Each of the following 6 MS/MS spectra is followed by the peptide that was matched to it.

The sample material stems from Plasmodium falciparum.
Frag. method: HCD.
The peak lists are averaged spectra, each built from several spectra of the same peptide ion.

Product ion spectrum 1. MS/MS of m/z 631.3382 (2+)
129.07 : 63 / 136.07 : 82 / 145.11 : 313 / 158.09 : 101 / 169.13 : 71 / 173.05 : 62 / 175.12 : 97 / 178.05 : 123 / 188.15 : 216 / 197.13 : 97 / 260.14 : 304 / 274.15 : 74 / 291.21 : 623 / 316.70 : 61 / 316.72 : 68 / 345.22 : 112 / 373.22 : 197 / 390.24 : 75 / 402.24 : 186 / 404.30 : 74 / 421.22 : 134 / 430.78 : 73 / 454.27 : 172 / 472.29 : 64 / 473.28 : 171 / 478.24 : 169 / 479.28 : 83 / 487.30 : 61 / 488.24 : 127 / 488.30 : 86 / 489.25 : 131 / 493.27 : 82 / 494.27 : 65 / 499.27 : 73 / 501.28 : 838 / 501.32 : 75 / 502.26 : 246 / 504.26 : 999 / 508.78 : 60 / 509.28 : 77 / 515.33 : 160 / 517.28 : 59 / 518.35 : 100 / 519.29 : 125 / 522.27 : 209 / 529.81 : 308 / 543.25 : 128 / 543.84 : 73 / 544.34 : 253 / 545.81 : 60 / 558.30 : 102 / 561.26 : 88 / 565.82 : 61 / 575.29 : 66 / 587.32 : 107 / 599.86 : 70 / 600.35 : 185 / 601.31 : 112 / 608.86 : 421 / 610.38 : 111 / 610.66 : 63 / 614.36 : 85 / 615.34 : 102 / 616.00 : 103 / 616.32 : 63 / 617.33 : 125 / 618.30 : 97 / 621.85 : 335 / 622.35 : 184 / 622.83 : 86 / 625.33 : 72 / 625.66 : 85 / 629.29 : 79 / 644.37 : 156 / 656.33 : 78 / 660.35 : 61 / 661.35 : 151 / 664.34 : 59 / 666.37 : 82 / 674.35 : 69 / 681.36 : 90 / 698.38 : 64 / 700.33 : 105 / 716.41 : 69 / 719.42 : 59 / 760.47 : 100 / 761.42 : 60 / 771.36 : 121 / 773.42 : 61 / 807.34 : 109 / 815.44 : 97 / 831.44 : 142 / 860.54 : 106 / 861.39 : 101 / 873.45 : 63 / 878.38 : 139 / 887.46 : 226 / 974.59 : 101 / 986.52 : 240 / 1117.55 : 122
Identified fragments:
  175.12 y1
  515.33 y4
  644.37 y5
  773.42 y6
  887.46 y7
  986.52 y8
  489.25 b3
  618.30 b4
  861.39 b6
  158.09 y1-NH3
  622.83 parent-NH3^2
  145.11 cleaved tag
Candidate: [iTRAQ4plex]-MVNEENIIR
Match probability: 90%
Mods: an iTRAQ 4-plex tag on the N-terminus; Residues whose order the peaks leave open: none

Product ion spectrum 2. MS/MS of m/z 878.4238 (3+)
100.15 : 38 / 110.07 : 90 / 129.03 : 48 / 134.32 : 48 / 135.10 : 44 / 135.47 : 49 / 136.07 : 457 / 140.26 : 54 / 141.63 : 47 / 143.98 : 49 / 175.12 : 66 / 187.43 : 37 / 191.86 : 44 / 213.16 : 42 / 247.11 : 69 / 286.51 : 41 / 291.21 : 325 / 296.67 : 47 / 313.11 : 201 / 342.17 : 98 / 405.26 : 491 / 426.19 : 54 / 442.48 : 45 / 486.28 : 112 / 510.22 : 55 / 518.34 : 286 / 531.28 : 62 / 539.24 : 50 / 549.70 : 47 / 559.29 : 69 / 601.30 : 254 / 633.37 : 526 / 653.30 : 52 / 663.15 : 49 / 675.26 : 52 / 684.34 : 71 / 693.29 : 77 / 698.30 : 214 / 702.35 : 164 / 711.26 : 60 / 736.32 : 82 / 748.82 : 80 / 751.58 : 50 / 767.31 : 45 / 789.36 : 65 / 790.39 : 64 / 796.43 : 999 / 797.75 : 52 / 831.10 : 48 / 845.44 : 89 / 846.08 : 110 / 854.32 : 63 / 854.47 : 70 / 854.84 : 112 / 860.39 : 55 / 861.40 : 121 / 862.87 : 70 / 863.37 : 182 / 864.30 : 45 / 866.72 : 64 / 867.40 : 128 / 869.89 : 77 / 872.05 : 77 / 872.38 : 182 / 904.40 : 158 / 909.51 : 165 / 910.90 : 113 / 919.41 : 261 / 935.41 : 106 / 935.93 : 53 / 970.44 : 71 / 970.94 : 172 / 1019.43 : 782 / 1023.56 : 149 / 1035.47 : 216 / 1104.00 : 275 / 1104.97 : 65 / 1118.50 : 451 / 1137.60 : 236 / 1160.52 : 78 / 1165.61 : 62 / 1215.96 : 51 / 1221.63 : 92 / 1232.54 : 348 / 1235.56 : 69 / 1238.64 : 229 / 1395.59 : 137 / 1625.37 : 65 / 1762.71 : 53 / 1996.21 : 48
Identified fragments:
  291.21 y1
  405.26 y2
  518.34 y3
  633.37 y4
  796.43 y5
  909.51 y6
  1023.56 y7
  1137.60 y8
  1238.64 y9
  486.28 b3
  601.30 b4
  702.35 b5
  904.40 b7
  1019.43 b8
  1118.50 b9
  1232.54 b10
  684.34 b5-H2O
  342.17 NNL internal
  136.07 immonium Y
Candidate: [iTRAQ4plex]-NINDTSDDVNYTNNLYDINK[iTRAQ4plex]
Match probability: 99%
Mods: an iTRAQ 4-plex tag on the N-terminus and an iTRAQ 4-plex tag on K20; Residues whose order the peaks leave open: N1-N3, S6-D7

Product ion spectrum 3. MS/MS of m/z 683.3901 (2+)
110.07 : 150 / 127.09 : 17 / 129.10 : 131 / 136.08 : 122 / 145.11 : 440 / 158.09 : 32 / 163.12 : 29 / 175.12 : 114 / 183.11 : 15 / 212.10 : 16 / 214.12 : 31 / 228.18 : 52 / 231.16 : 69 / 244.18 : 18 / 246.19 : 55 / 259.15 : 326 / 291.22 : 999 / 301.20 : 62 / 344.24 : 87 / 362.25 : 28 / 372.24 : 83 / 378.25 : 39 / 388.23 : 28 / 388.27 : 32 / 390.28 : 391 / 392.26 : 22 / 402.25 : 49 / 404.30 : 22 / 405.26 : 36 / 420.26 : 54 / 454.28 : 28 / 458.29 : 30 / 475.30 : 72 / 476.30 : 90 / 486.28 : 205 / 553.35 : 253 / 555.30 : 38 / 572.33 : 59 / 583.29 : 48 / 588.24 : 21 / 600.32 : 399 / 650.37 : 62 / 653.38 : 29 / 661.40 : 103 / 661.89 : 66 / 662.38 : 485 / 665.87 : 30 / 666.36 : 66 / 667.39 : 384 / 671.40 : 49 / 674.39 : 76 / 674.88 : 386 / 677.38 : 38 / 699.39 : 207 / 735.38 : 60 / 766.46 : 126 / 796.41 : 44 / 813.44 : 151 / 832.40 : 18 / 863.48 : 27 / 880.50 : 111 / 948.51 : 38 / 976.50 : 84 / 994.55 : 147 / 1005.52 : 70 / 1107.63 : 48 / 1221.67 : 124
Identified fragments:
  291.22 y1
  390.28 y2
  553.35 y3
  667.39 y4
  766.46 y5
  880.50 y6
  994.55 y7
  1107.63 y8
  259.15 b1
  372.24 b2
  486.28 b3
  600.32 b4
  699.39 b5
  813.44 b6
  976.50 b7
  650.37 y4-NH3
  863.48 y6-NH3
  583.29 b4-NH3
  796.41 b6-NH3
  231.16 a1
  344.24 a2
  458.29 a3
  572.33 a4
  671.40 a5
  948.51 a7
  674.39 parent-H2O^2
  674.88 parent-NH3^2
  214.12 NV internal
  136.08 immonium Y
  145.11 cleaved tag
Candidate: [iTRAQ4plex]-NINNVNYVK[iTRAQ4plex]
Match probability: 99%
Mods: an iTRAQ 4-plex tag on the N-terminus and an iTRAQ 4-plex tag on K9; Residues whose order the peaks leave open: none

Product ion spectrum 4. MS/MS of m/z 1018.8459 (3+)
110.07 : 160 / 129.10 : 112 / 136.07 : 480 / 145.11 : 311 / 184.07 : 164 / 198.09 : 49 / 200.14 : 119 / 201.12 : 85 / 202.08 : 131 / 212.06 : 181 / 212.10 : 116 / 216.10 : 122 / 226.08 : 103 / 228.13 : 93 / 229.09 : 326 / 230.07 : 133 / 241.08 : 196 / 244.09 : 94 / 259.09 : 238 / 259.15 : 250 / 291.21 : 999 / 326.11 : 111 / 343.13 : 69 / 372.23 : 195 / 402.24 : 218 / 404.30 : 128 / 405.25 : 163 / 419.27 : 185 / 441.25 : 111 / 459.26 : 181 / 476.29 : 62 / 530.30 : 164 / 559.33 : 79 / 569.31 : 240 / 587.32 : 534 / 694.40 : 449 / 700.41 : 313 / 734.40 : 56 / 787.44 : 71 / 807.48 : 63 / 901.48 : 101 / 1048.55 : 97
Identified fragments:
  291.21 y1
  419.27 y2
  694.40 y4
  807.48 y5
  259.15 b1
  372.23 b2
  459.26 b3
  587.32 b4
  700.41 b5
  787.44 b6
  901.48 b7
  1048.55 b8
  402.24 y2-NH3
  530.30 y3-NH3
  441.25 b3-H2O
  569.31 b4-H2O
  559.33 a4
  184.07 SN-H2O internal
  198.09 SQ-H2O internal
  200.14 NI-CO internal
  201.12 IS internal
  202.08 SN internal
  216.10 SQ internal
  228.13 NI internal
  229.09 NN internal
  343.13 NNN internal
  145.11 cleaved tag
Candidate: [iTRAQ4plex]-NISQISNFNNISSNNNNNNIFQQK[iTRAQ4plex]
Match probability: 99%
Mods: an iTRAQ 4-plex tag on the N-terminus and an iTRAQ 4-plex tag on K24; Residues whose order the peaks leave open: N9-N19, F21-Q22

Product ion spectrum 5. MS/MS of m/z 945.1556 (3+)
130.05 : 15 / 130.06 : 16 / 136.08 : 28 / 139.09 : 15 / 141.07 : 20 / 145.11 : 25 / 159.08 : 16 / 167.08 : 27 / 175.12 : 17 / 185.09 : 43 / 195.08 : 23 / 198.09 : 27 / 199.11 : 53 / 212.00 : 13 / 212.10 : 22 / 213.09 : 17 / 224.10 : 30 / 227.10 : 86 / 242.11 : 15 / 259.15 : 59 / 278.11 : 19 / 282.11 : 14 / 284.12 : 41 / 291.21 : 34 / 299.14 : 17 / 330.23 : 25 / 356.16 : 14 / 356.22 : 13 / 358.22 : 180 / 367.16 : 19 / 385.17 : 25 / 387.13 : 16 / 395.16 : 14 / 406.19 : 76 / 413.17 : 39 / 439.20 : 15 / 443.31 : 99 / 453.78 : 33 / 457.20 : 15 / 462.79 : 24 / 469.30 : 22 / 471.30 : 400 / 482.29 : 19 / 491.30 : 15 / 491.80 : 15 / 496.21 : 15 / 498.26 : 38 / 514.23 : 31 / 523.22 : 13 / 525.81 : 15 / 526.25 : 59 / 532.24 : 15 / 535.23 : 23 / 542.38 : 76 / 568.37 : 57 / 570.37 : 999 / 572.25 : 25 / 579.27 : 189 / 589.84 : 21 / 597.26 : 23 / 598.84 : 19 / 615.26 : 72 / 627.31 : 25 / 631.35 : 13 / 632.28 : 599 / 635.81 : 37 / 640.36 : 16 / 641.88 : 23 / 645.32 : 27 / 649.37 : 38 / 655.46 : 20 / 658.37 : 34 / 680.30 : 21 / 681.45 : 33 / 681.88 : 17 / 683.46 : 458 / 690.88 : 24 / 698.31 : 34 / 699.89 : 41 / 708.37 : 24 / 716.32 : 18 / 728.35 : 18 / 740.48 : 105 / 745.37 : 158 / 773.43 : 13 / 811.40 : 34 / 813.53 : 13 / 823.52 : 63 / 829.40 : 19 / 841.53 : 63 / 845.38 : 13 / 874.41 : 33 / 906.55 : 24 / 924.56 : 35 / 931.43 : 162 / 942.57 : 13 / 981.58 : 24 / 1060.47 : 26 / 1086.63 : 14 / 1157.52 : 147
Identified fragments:
  175.12 y1
  406.19 y3
  535.23 y4
  632.28 y5
  745.37 y6
  874.41 y7
  931.43 y8
  1060.47 y9
  1157.52 y10
  579.27 y10^2
  635.81 y11^2
  259.15 b1
  358.22 b2
  471.30 b3
  570.37 b4
  683.46 b5
  740.48 b6
  841.53 b7
  942.57 b8
  1086.63 b10
  615.26 y5-NH3
  823.52 b7-H2O
  924.56 b8-H2O
  981.58 b9-H2O
  330.23 a2
  443.31 a3
  542.38 a4
  655.46 a5
  813.53 a7
  141.07 GT-H2O internal
  159.08 GT internal
  199.11 PE-CO internal
  227.10 PE internal
  284.12 PEG internal
  387.13 PEC[Carbamidomethyl] internal
  413.17 PEGE internal
  526.25 PEGEL internal
  145.11 cleaved tag
Candidate: [iTRAQ4plex]-NVLVIGTTGSQTTFLPEGELPEC[Carbamidomethyl]AR
Match probability: 99%
Mods: an iTRAQ 4-plex tag on the N-terminus and carbamidomethylation on C23; Residues whose order the peaks leave open: G9-S10, Q11-F14, C23-A24

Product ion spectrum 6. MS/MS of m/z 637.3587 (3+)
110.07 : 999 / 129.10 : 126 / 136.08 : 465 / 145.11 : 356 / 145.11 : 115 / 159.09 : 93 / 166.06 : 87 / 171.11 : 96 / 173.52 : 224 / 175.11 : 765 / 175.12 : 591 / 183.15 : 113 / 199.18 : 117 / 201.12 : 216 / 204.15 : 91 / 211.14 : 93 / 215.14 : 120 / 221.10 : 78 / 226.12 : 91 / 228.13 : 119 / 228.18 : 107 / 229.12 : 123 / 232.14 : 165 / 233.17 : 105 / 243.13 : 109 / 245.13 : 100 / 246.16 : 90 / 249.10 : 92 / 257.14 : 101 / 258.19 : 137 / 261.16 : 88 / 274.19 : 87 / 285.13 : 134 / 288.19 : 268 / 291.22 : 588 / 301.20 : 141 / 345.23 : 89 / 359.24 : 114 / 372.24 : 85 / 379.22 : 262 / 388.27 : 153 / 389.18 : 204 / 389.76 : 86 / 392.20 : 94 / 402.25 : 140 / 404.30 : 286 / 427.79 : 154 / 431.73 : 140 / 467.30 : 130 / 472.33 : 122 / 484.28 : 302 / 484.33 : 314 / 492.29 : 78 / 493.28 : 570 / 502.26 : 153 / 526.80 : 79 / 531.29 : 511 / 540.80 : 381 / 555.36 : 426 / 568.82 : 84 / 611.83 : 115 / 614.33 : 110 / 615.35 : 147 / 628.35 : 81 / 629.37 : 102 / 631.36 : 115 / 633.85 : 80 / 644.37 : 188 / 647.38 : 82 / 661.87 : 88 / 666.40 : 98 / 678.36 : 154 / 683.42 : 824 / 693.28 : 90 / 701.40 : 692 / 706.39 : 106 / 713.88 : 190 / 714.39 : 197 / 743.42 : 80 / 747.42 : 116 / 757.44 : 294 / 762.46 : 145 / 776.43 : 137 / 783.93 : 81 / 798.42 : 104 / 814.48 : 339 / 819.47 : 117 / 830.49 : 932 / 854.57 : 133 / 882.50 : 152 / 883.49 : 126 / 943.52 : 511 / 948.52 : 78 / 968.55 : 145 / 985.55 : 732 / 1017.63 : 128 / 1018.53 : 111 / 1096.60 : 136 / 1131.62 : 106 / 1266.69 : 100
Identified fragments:
  175.12 y1
  274.19 y2
  484.33 y4
  555.36 y5
  683.42 y6
  830.49 y7
  484.28 y8^2
  1096.60 y9
  1266.69 y11
  633.85 y11^2
  232.14 b1
  345.23 b2
  402.25 b3
  531.29 b4
  644.37 b5
  701.40 b6
  814.48 b7
  943.52 b8
  540.80 b9^2
  614.33 b10^2
  678.36 b11^2
  713.88 b12^2
  467.30 y4-NH3
  666.40 y6-NH3
  204.15 a1
  631.36 parent-H2O^3
  171.11 LG internal
  183.15 PL-CO internal
  211.14 PL internal
  215.14 EL-CO internal
  243.13 EL internal
  257.14 HF-CO internal
  285.13 HF internal
  110.07 immonium H
  145.11 cleaved tag
  714.39 b12^2 13C
Candidate: [iTRAQ4plex]-SLGELGLEHFQAPLVR
Match probability: 99%
Mods: an iTRAQ 4-plex tag on the N-terminus; Residues whose order the peaks leave open: P13-L14